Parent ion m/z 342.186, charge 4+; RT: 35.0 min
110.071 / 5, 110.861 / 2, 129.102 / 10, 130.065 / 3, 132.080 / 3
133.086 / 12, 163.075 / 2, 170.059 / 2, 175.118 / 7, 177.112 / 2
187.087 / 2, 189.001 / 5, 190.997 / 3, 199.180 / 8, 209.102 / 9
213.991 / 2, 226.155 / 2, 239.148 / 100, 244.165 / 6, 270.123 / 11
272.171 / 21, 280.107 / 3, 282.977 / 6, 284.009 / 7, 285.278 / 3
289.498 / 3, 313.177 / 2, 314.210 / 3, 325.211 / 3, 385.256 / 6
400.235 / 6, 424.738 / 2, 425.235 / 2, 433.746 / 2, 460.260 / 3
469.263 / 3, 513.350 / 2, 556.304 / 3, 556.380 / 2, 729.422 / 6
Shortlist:
1. EWIAHSEKLPR | 99%
Formula: C62H96N18O17
Calculated mass: 1364.7201 Da
Matched intensity: 22%
Source protein: Sperm acrosome-associated protein 9 (SPACA9, Q96E40)
Position in protein: 150-160
Species: Homo sapiens
Neutral mass: 1364.715 Da
Ion assignments: 110.071 (Imm-H); 175.118 (y1); 272.171 (y2); 289.498 (y7³⁺); 313.177 (y8³⁺); 385.256 (y3); 424.738 (y7-H2O²⁺); 425.235 (y7-NH3²⁺); 433.746 (y7²⁺); 460.260 (y8-H2O²⁺); 469.263 (y8²⁺); 513.350 (y4); 729.422 (y6)

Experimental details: Biological source: Homo sapiens. enzyme=trypsin. Ions fragmented via HCD.